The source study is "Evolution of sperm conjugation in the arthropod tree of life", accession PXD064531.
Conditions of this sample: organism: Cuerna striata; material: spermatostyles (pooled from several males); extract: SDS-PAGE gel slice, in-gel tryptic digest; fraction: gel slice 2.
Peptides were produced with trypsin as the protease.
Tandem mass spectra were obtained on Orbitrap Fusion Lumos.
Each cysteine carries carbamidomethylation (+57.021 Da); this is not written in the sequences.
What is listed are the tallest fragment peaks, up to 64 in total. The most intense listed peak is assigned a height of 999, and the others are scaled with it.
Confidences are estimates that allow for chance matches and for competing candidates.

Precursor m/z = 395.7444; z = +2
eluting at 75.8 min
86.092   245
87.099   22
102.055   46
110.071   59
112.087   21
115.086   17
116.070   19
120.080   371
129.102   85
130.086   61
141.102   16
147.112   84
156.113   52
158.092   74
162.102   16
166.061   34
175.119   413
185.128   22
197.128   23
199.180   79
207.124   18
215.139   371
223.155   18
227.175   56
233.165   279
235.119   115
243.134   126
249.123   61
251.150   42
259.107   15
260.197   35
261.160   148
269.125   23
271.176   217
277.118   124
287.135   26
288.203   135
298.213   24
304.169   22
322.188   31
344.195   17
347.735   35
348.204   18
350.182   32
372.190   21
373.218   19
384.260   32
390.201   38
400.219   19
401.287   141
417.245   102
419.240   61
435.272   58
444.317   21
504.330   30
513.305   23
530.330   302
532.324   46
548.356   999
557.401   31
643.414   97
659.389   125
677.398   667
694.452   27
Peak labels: 120.080 Imm-F | 129.102 y1-H2O+ | 130.086 y1-NH3+ | 147.112 y1+ | 233.165 a2+ | 261.160 b2+ | 400.219 y4-NH3+ | 417.245 y4+ | 513.305 y5-NH3+ | 530.330 y5+ | 677.398 y6+
Best candidate: IFLNGVK - toss-up, 50% or FILGVNK - long shot, 25%
Neutral mass: 789.474 Da